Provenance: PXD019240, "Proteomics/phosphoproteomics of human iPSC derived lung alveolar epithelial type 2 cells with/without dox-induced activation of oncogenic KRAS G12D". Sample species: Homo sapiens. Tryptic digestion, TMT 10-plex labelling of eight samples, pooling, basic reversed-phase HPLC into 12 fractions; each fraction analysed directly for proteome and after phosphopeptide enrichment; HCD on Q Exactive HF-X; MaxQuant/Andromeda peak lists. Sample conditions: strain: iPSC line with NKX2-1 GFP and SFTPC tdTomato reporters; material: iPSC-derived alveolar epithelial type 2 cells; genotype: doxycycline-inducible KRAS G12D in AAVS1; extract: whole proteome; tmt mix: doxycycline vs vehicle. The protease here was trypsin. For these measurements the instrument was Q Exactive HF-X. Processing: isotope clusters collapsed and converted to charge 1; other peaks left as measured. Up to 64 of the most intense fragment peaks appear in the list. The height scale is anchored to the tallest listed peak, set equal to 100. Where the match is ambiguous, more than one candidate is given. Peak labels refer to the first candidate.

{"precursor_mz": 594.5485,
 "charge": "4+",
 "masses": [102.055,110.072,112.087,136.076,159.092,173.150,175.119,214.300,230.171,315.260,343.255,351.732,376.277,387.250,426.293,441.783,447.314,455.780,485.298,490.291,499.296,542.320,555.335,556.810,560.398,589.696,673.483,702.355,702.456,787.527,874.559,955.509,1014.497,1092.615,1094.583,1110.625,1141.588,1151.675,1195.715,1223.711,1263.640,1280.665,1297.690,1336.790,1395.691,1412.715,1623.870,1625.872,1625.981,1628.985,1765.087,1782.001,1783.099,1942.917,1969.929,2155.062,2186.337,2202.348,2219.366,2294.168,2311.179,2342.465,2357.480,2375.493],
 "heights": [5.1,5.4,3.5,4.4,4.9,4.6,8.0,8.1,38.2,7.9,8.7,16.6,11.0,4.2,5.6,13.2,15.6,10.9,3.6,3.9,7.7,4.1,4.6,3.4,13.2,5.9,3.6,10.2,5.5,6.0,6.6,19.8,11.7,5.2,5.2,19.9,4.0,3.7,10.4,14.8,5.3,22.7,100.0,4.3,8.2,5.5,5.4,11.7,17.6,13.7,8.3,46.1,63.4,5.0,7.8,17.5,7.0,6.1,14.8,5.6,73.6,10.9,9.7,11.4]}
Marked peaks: 175.119 = y1; 702.355 = y7; 955.509 = y9; 1297.690 = y11; 1412.715 = y12; 343.255 = b1; 490.291 = b2; 1094.583 = y10-NH3; 1280.665 = y11-NH3; 1395.691 = y12-NH3; 426.293 = b2-CH4SO; 555.335 = b3-CH4SO; 1014.497 = b7-CH4SO; 315.260 = a1; 102.055 = immonium E; 112.087 = immonium R-NH3; 159.092 = immonium W; 230.171 = intact tag
Rank 1: (tmt)-LM(ox)ENTEDWRPRPGTGQSR, strong
Formula: C96[13C]4H160N31[15N]O33S
Matched intensity: 33%
Bonds covered: 7 of 17
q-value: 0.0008
Source protein: PDZ and LIM domain protein 7 (PDLIM7, Q9NR12)
Protein positions: 148-165
Measured neutral mass: 2374.165 Da
Residues the ladder does not order: E3-E6, W8-R9, P10-R11, P12-S17